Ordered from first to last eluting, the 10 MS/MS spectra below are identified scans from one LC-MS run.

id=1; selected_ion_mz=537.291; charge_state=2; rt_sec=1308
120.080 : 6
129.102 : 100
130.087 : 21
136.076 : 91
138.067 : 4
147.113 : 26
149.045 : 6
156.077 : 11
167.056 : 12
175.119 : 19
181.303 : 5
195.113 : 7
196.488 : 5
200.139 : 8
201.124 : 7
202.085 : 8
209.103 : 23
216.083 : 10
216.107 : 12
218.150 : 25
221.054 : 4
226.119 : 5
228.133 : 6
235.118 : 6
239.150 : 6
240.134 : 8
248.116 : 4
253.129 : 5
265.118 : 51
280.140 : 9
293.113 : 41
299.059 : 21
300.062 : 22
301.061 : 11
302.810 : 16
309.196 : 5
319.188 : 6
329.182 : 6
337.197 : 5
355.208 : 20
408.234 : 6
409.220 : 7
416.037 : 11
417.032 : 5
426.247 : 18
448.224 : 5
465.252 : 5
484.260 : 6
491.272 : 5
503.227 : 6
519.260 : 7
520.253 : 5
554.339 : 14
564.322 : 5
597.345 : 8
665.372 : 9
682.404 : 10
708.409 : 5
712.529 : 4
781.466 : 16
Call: YEVQKAHAK
Reliability: 0.99
Residues whose order the peaks leave open: Y1-E2
Annotation: 147.11: y1 +K, 218.15: y2 +A, 355.21: y3 +H, 426.25: y4 +A, 554.34: y5 +K, 682.40: y6 +Q, 781.47: y7 +V, 293.11: b2 +YE, 129.10: y1-H2O, 130.09: y1-NH3, 200.14: y2-H2O, 201.12: y2-NH3, 337.20: y3-H2O, 408.23: y4-H2O, 409.22: y4-NH3, 665.37: y6-NH3, 265.12: a2, 209.10: int AH, 228.13: int VQ, 280.14: int AHA, 136.08: immonium Y

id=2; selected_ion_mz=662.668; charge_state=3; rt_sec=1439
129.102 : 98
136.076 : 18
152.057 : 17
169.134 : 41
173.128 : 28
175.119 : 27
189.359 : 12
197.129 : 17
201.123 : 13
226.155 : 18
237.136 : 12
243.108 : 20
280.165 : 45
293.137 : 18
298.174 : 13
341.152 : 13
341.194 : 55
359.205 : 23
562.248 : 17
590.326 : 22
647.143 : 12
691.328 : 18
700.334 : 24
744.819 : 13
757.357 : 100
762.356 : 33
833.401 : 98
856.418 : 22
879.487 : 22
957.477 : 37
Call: KSATDSTAAPVTVGGSSQHGK
Reliability: 0.90
Residues whose order the peaks leave open: K1-T7, P10-V11, G15-Q18, H19-K21
Annotation: 341.19: y3 +HGK, 700.33: y7, 757.36: y8 +G, 856.42: y9 +V, 957.48: y10 +T, 691.33: b7, 762.36: b8 +A, 833.40: b9 +A, 129.10: y1-H2O, 169.13: int PV-CO, 173.13: int VT-CO, 197.13: int PV, 201.12: int VT, 280.17: int PVT-H2O, 298.17: int PVT

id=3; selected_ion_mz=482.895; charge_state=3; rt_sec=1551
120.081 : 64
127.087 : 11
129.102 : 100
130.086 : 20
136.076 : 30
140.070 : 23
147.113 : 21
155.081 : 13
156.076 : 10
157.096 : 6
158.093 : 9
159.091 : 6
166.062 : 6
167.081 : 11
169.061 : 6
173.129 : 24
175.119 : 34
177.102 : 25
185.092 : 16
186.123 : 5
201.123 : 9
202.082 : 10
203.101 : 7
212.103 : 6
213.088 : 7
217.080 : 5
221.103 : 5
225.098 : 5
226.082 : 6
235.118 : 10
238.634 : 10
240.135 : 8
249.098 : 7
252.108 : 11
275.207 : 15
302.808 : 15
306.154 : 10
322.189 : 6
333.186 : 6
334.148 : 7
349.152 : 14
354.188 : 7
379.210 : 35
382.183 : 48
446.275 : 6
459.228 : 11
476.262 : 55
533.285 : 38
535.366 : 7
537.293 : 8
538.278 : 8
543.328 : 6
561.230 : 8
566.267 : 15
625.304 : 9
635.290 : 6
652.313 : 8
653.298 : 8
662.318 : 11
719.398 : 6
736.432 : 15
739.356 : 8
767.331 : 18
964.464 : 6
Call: EGGRPSSNEGPGFR
Reliability: 0.90
Residues whose order the peaks leave open: E1-N8
Annotation: 175.12: y1 +R, 322.19: y2 +F, 379.21: y3 +G, 476.26: y4 +P, 238.63: y4++, 533.29: y5 +G, 662.32: y6 +E, 158.09: y1-NH3, 459.23: y4-NH3, 169.06: b2-H2O, 226.08: b3-H2O, 382.18: b4-H2O, 566.27: b6-H2O, 653.30: b7-H2O, 767.33: b8-H2O, 212.10: int GPG, 120.08: immonium F

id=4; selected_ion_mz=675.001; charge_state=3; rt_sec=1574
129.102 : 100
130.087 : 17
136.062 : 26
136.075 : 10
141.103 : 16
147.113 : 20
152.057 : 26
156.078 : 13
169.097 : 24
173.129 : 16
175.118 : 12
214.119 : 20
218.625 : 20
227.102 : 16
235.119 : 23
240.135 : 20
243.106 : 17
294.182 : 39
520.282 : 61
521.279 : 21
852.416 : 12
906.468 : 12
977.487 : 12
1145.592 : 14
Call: VNQSPHSQPAAEEKPEFK
Reliability: 0.90
Residues whose order the peaks leave open: V1-N2, Q3-Q8, P9-A10, E12-K14, P15-E16
Annotation: 147.11: y1 +K, 294.18: y2 +F, 520.28: y4 +PE, 906.47: y7 +EEK, 977.49: y8 +A, 1145.59: y10 +PA, 214.12: b2 +VN, 129.10: y1-H2O, 130.09: y1-NH3, 240.14: int PAA

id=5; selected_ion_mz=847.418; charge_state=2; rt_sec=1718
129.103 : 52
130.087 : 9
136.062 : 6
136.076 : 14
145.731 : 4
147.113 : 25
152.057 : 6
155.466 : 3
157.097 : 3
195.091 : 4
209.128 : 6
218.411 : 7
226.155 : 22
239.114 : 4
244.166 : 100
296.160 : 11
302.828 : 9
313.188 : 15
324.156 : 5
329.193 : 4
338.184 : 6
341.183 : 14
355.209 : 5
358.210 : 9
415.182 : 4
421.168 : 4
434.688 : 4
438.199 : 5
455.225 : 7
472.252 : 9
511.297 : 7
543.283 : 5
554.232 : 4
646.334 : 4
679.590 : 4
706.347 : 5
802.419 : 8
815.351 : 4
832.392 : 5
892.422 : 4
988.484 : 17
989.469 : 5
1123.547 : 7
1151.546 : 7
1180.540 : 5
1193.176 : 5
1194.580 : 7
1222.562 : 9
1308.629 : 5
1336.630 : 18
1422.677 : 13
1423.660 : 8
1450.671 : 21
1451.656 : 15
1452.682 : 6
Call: GVPTRYQGEYANNPK
Reliability: 0.99
Residues whose order the peaks leave open: G1-V2, P3-R5, Y6-Q7, G8-E9
Annotation: 147.11: y1 +K, 244.17: y2 +P, 358.21: y3 +N, 472.25: y4 +N, 543.28: y5 +A, 706.35: y6 +Y, 892.42: y8 +GE, 157.10: b2 +GV, 511.30: b5 +PTR, 802.42: b7 +YQ, 988.48: b9 +GE, 1151.55: b10 +Y, 1336.63: b12 +AN, 1450.67: b13 +N, 130.09: y1-NH3, 341.18: y3-NH3, 455.23: y4-NH3, 438.20: y8-NH3++, 1422.68: y12-H2O, 1423.66: y12-NH3, 129.10: a2, 226.16: a3, 1123.55: a10, 1308.63: a12, 355.21: int PTR, 421.17: int GEYA, 646.33: int PTRYQ, 136.08: immonium Y

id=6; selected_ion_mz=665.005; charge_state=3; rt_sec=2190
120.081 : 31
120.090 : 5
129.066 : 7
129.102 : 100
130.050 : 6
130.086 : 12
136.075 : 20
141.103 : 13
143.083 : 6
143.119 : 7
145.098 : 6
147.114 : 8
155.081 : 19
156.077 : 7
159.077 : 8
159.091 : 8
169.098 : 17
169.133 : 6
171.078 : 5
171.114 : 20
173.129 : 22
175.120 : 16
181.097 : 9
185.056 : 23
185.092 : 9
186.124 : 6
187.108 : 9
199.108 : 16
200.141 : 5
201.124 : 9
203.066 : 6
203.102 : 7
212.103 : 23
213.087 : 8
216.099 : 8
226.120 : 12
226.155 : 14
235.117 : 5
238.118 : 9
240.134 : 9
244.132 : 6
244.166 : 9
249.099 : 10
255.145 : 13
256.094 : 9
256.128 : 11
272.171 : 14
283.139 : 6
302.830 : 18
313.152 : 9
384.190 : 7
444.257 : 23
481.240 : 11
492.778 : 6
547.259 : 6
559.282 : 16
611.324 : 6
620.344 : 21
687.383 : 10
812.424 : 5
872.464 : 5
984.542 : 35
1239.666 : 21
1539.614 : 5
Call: DSAPTGGPAPGTPSLKDTAPR
Reliability: 0.90
Residues whose order the peaks leave open: D1-S2, A3-A9, P10-T12, P13-L15, T18-A19
Annotation: 175.12: y1 +R, 272.17: y2 +P, 444.26: y4 +TA, 559.28: y5 +D, 687.38: y6 +K, 984.54: y9 +PSL, 492.78: y9++, 1239.67: y12 +PGT, 620.34: y12++, 203.07: b2 +DS, 255.15: y2-NH3, 611.32: y12-H2O++, 185.06: b2-H2O, 256.09: b3-H2O, 212.10: int GGP, 216.10: int TGG, 226.12: int GPA, 238.12: int SAP-H2O, 256.13: int SAP, 283.14: int GGPA, 313.15: int PTGG, 481.24: int PTGGPA

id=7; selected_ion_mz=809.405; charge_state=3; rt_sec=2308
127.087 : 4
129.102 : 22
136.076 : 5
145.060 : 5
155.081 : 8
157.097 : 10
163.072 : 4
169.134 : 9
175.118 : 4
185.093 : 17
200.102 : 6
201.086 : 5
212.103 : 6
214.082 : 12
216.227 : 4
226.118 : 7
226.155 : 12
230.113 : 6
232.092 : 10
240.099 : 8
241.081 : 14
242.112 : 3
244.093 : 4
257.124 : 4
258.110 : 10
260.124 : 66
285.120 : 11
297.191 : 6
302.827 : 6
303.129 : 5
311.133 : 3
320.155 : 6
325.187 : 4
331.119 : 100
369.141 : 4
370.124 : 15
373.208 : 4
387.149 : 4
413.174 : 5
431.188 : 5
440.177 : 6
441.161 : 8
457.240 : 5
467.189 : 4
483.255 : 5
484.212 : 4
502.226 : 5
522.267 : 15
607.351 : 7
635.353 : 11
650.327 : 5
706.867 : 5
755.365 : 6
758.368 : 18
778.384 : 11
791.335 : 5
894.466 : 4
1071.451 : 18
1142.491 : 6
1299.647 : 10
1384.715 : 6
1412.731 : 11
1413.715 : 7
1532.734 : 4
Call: SGSAQAGPVPGSSKSPHPPQAQIPSG
Reliability: 0.90
Residues whose order the peaks leave open: S1-G2, G7-V9, P10-H17, P18-Q22, S25-G26
Annotation: 163.07: y2 +SG, 260.12: y3 +P, 373.21: y4 +I, 894.47: y9, 145.06: b2 +SG, 232.09: b3 +S, 303.13: b4 +A, 431.19: b5 +Q, 502.23: b6 +A, 755.37: b9 +GPV, 1532.73: b17, 242.11: y3-H2O, 483.26: y5-H2O, 1412.73: y14-H2O, 1413.72: y14-NH3, 706.87: y14-H2O++, 214.08: b3-H2O, 285.12: b4-H2O, 413.17: b5-H2O, 484.21: b6-H2O, 758.37: b17-NH3++, 226.12: int AGP, 257.12: int QAG, 325.19: int AGPV, 457.24: int PGSSK, 522.27: int PPQAQ, 635.35: int PPQAQI

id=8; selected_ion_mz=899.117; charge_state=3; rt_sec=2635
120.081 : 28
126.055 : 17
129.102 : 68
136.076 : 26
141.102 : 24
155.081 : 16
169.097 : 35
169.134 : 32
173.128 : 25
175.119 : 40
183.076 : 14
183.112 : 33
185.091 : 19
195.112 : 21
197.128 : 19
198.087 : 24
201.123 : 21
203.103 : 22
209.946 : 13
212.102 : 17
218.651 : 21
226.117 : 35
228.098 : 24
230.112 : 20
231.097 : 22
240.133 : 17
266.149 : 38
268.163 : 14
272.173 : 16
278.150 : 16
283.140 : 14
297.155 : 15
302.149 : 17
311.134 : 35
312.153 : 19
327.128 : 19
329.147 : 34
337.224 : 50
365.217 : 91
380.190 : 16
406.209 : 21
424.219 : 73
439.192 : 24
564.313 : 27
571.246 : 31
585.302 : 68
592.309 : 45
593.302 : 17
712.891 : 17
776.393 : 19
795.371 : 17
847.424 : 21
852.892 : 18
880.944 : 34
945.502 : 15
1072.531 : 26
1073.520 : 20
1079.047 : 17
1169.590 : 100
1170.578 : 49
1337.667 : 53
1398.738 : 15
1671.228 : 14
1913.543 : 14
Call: (ac)-ANTQNPPAVPPTQPAPPQASTNTTPR
Reliability: 0.90
Residues whose order the peaks leave open: A1-N2, Q4-N5, P6-V9, P10-Q13, P14-A15, P17-Q18, S20-T24
Annotation: 175.12: y1 +R, 272.17: y2 +P, 776.39: y7, 847.42: y8 +A, 424.22: y8++, 1072.53: y10 +PQ, 1169.59: y11 +P, 585.30: y11++, 1337.67: y13 +PA, 880.94: y17++, 228.10: b2 +(ac)-AN, 329.15: b3 +T, 571.25: b5 +QN, 380.19: y7-NH3++, 311.13: b3-H2O, 439.19: b4-H2O, 266.15: int PPA, 268.16: int PAV, 297.16: int QPA, 365.22: int PPAV, 592.31: int PPTQPA

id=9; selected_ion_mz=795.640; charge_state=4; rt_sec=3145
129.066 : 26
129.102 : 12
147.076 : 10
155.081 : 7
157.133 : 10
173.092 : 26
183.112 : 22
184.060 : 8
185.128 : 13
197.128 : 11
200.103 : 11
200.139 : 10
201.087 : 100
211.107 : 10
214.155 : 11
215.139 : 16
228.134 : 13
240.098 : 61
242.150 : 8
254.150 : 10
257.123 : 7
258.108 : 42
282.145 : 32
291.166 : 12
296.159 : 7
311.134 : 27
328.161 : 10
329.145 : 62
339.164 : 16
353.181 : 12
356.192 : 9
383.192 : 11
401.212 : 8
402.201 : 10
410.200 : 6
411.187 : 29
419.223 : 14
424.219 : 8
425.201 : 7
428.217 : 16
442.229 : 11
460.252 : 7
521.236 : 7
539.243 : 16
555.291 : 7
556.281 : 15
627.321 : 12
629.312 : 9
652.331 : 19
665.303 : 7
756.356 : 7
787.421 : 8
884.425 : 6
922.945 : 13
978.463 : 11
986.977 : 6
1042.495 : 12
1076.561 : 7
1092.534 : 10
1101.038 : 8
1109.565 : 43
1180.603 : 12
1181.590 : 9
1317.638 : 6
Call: (pyro)-QVAEQLAEQVQQAQQAEHAPKQEAHQGSK
Reliability: 0.99
Residues whose order the peaks leave open: Q1-V2, A7-Q11, A13-H18, P20-K21, G27-K29
Annotation: 291.17: y3 +GSK, 419.22: y4 +Q, 556.28: y5 +H, 627.32: y6 +A, 756.36: y7 +E, 884.43: y8 +Q, 1109.57: y10 +PK, 555.29: y10++, 1180.60: y11 +A, 922.95: y17++, 986.98: y18++ +Q, 211.11: b2 +(pyro)-QV, 282.15: b3 +A, 411.19: b4 +E, 539.24: b5 +Q, 652.33: b6 +L, 129.10: y1-H2O, 401.21: y4-H2O, 402.20: y4-NH3, 1092.53: y10-NH3, 978.46: y18-NH3++, 1042.50: y19-NH3++, 521.24: b5-H2O, 1317.64: b12-H2O, 183.11: a2, 254.15: a3, 383.19: a4, 311.13: int AEQ-H2O, 328.16: int QQA, 329.15: int AEQ, 356.19: int QVQ, 442.23: int AEQL

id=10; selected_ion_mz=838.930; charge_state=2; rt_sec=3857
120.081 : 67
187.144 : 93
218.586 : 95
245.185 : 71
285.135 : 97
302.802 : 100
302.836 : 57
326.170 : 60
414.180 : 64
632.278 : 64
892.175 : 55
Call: FHEAFLTQDELTLI
Reliability: 0.90
Residues whose order the peaks leave open: F1-H2, A4-F5, L6-T12
Annotation: 245.19: y2 +LI, 285.14: b2 +FH, 414.18: b3 +E, 632.28: b5 +AF, 120.08: immonium F

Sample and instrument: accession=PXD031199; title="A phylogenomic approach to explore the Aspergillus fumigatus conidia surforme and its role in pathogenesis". Conditions of this sample: material: conidial surface peptides (trypsin shaving); medium: potato dextrose agar. Digestion was done with trypsin. Tandem mass spectra were obtained on Q Exactive HF.